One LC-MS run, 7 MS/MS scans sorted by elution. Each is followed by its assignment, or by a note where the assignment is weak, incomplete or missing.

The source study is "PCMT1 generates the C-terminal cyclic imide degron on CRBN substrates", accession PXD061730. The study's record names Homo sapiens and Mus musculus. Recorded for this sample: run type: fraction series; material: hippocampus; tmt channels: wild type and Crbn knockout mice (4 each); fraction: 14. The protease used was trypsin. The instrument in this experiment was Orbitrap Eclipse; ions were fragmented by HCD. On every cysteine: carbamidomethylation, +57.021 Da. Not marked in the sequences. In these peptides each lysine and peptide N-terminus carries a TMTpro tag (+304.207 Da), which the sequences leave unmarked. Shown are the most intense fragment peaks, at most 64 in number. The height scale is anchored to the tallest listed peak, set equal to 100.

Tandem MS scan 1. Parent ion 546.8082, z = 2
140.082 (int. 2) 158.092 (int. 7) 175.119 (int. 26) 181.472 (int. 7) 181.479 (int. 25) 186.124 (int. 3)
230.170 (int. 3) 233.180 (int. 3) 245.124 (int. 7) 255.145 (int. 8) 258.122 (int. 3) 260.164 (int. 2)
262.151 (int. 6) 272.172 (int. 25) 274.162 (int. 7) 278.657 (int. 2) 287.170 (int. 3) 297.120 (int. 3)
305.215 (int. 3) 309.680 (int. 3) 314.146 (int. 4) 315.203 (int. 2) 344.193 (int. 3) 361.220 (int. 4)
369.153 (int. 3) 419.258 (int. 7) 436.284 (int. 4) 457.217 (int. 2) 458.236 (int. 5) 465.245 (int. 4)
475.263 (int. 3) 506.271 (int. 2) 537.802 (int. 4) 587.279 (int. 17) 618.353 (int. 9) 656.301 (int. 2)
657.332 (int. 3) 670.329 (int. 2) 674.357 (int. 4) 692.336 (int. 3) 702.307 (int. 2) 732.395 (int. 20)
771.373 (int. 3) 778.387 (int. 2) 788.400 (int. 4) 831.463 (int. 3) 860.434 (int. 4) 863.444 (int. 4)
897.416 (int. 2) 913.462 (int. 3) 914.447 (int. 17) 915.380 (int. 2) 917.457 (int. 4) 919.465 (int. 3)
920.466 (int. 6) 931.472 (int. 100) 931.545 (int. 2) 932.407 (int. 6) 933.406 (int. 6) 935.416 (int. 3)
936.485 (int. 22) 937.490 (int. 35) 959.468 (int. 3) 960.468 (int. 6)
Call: NQANVSR
Certainty: 98%
Alternative assignments: none
Elemental formula: C38[13C]7H78N14[15N]2O15
Assignments: 158.092 y1-NH3, 175.119 y1, 245.124 y2-NH3, 262.151 y2, 305.215 cleaved tag, 314.146 internal QAN, 344.193 y3-NH3, 361.220 y3, 419.258 b1, 458.236 y4-NH3, 475.263 y4, 537.802 parent-H2O++, 618.353 b3, 657.332 y6-NH3, 674.357 y6, 732.395 b4, 831.463 b5

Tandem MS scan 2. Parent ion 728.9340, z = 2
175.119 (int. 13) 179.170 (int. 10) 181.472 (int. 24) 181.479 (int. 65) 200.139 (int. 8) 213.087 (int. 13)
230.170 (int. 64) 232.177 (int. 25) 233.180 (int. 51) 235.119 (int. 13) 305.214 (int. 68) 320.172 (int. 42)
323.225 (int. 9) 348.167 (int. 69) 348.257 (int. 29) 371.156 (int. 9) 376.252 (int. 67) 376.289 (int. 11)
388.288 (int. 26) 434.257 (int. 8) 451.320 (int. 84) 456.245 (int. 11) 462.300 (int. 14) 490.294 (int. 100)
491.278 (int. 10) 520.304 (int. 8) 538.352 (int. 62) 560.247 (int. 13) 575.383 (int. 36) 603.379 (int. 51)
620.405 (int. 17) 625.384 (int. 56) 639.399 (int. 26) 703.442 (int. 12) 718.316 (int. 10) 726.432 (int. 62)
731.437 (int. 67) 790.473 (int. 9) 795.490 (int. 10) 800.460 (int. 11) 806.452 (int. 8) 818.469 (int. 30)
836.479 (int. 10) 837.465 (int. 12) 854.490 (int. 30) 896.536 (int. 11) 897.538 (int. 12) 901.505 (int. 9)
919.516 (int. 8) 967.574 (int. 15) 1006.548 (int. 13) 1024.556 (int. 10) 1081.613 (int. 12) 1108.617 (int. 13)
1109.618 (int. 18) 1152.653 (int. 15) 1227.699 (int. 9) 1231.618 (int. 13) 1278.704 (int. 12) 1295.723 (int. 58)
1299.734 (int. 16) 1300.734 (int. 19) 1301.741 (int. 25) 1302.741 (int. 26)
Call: ANLQSTSK
Certainty: 99%
Alternative assignments: none
Elemental formula: C50[13C]14H111N13[15N]4O20
Assignments: 305.214 cleaved tag, 348.257 a1, 376.252 b1, 451.320 y1, 462.300 a2, 490.294 b2, 538.352 y2, 575.383 a3, 603.379 b3, 639.399 y3, 703.442 a4, 726.432 y4, 731.437 b4, 790.473 a5, 800.460 b5-H2O, 818.469 b5, 836.479 y5-H2O, 837.465 y5-NH3, 854.490 y5, 901.505 b6-H2O, 919.516 b6, 967.574 y6, 1006.548 b7, 1081.613 y7

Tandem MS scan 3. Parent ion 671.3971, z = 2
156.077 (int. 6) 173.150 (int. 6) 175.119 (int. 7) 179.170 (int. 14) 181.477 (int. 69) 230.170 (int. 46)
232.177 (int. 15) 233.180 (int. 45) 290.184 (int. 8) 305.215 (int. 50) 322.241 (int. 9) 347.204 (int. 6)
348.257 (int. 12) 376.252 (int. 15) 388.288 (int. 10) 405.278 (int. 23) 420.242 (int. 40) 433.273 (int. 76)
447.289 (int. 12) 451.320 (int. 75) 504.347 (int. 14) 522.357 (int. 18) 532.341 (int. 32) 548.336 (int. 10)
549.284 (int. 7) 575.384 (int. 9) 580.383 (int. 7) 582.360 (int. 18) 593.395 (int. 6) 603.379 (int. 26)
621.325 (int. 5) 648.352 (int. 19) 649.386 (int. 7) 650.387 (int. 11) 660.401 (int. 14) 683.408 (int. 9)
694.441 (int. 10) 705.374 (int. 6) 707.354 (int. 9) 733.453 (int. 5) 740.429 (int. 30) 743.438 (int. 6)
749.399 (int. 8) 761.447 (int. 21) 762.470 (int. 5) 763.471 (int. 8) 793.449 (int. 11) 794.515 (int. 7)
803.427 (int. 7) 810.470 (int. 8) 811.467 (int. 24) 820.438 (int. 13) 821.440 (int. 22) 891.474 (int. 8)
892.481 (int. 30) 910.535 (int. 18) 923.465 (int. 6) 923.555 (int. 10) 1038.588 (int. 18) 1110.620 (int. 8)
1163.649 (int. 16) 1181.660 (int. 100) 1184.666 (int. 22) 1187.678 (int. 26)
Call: DIDTAAK
Certainty: 60%
Alternative assignments: another sequence or form 40%
Assignments: 305.215 cleaved tag, 420.242 b1, 451.320 y1, 504.347 y2-H2O, 522.357 y2, 575.384 y3-H2O, 593.395 y3, 648.352 b3, 694.441 y4, 749.399 b4, 820.438 b5, 891.474 b6
Another precursor seems to contribute: QVAGTMK/2 at m/z 671.90, with 532.341 b2, 582.360 y2, 603.379 b3, 660.401 b4, 683.408 y3, 740.429 y4, 761.447 b5, 811.467 y5, 910.535 y6

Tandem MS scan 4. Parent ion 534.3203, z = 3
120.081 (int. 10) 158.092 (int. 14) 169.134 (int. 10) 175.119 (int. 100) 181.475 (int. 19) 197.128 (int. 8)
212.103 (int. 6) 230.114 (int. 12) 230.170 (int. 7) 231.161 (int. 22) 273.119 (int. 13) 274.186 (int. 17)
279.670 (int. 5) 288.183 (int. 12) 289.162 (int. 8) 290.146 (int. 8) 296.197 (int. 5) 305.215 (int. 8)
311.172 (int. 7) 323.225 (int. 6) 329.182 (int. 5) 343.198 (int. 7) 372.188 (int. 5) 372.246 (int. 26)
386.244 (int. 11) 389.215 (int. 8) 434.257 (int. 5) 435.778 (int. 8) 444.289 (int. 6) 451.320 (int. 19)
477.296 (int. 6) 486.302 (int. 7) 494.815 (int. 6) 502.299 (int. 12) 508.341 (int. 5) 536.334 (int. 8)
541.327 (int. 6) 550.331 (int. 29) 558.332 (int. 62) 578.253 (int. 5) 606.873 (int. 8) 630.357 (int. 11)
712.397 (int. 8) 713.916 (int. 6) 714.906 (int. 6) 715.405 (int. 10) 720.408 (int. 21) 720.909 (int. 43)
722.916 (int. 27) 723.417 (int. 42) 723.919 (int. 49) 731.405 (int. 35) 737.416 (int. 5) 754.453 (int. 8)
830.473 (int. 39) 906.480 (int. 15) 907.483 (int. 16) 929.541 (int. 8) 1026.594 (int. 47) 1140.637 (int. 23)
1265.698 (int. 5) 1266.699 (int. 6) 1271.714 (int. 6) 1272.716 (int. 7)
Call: RNPVVTQLVDR
Certainty: 99%
Alternative assignments: none
Elemental formula: C63[13C]7H122N20[15N]2O20
Assignments: 158.092 y1-NH3, 169.134 internal PV-CO, 175.119 y1, 197.128 internal PV, 212.103 internal NP, 230.114 internal TQ, 231.161 b1++, 273.119 y2-NH3, 279.670 b2-NH3++, 288.183 b2++, 290.146 y2, 296.197 internal PVV, 305.215 cleaved tag, 311.172 internal NPV, 329.182 internal VTQ, 343.198 internal TQL, 372.188 y3-NH3, 386.244 b4++, 389.215 y3, 435.778 b5++, 477.296 b6-H2O++, 486.302 b6++, 502.299 y4, 541.327 b7-H2O++, 550.331 b7++, 558.332 b2-NH3, 606.873 b8++, 630.357 y5, 713.916 b10++, 731.405 y6, 754.453 b4-NH3, 830.473 y7, 929.541 y8, 1026.594 y9, 1140.637 y10

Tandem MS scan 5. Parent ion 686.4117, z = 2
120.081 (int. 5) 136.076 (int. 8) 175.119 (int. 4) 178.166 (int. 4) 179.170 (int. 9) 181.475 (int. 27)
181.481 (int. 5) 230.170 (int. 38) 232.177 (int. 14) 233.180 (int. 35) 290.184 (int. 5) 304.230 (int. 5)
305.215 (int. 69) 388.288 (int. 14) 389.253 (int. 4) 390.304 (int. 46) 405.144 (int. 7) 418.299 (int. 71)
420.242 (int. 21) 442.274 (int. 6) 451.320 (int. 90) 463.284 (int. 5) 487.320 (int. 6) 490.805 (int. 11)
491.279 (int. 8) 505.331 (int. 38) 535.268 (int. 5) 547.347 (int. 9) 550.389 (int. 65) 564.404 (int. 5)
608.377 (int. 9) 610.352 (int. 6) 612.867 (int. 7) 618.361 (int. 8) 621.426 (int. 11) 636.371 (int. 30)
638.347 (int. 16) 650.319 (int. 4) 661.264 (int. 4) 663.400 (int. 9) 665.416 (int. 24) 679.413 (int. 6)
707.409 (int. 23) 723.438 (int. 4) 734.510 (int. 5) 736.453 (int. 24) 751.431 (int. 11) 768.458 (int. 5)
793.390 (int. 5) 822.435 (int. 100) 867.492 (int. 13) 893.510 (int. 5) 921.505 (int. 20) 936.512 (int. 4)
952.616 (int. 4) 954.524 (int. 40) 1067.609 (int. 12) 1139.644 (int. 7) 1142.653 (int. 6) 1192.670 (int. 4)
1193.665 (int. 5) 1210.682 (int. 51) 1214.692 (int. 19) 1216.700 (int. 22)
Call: ISMADVK
Certainty: 99%
Alternative assignments: none
Elemental formula: C48[13C]14H108N10[15N]4O17S
Assignments: 305.215 cleaved tag, 390.304 a1, 405.144 internal SMAD, 418.299 b1, 451.320 y1, 487.320 b2-H2O, 505.331 b2, 550.389 y2, 608.377 a3, 618.361 b3-H2O, 636.371 b3, 665.416 y3, 679.413 a4, 707.409 b4, 736.453 y4, 822.435 b5, 867.492 y5, 893.510 a6, 921.505 b6, 936.512 y6-H2O, 954.524 y6

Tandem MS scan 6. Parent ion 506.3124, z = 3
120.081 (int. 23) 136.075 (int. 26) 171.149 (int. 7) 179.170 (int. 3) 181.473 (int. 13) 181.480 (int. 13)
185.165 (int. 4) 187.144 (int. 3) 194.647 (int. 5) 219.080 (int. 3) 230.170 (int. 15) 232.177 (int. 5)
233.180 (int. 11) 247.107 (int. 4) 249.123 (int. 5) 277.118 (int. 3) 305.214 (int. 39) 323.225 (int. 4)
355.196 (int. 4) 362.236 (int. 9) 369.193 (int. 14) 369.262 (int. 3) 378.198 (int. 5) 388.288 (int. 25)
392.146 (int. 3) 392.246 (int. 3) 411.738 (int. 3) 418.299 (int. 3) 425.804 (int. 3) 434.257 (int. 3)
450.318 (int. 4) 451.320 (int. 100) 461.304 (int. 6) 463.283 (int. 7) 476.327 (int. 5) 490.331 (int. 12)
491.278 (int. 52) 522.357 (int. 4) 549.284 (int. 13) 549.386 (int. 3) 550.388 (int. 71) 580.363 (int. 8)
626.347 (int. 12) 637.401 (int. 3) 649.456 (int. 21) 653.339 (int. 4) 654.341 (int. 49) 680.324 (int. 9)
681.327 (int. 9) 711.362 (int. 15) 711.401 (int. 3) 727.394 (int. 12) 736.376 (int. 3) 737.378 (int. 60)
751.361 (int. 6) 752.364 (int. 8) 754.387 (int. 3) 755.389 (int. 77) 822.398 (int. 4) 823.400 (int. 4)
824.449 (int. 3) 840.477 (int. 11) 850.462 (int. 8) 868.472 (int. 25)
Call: GEYTLVVK
Certainty: 99%
Alternative assignments: none
Elemental formula: C58[13C]14H119N11[15N]4O19
Assignments: 136.075 imm Y, 305.214 cleaved tag, 362.236 b1, 451.320 y1, 463.283 a2, 491.278 b2, 550.388 y2, 626.347 a3, 649.456 y3, 654.341 b3, 727.394 a4, 737.378 b4-H2O, 755.389 b4, 840.477 a5, 850.462 b5-H2O, 868.472 b5

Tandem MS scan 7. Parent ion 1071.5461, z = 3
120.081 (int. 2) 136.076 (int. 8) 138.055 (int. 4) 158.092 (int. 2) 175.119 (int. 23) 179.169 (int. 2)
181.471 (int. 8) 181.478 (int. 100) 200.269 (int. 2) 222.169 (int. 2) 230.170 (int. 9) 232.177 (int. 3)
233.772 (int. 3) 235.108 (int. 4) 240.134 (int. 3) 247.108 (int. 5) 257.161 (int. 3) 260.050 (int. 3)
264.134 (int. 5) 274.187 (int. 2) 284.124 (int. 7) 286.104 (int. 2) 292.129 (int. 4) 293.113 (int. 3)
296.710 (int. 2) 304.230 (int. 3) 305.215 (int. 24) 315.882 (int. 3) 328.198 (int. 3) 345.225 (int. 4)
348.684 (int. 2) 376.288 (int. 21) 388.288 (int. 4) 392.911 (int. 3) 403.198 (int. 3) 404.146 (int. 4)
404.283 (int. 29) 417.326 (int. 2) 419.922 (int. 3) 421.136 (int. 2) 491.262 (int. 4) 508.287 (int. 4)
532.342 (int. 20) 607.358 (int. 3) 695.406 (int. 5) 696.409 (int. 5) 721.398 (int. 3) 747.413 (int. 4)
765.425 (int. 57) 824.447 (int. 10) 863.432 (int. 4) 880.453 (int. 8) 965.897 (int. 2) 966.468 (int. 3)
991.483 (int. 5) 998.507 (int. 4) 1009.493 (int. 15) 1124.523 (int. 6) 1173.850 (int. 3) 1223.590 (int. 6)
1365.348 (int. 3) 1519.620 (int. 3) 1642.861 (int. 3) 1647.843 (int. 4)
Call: VQYESSEPADFKVDEDGTVYAVR
Certainty: 99%
Alternative assignments: none
Elemental formula: C130[13C]14H220N30[15N]4O48
Assignments: 120.081 imm F, 136.076 imm Y, 158.092 y1-NH3, 175.119 y1, 235.108 internal YA, 257.161 y2-NH3, 264.134 internal QY-CO, 274.187 y2, 284.124 internal PAD, 292.129 internal QY, 293.113 internal YE, 305.215 cleaved tag, 328.198 y3-NH3, 345.225 y3, 376.288 a1, 404.283 b1, 491.262 y4-NH3, 508.287 y4, 532.342 b2, 607.358 y5, 695.406 b3, 747.413 y7-H2O, 765.425 y7, 824.447 b4, 863.432 y8-NH3, 880.453 y8, 991.483 y9-H2O, 998.507 b6, 1009.493 y9, 1124.523 y10, 1223.590 y11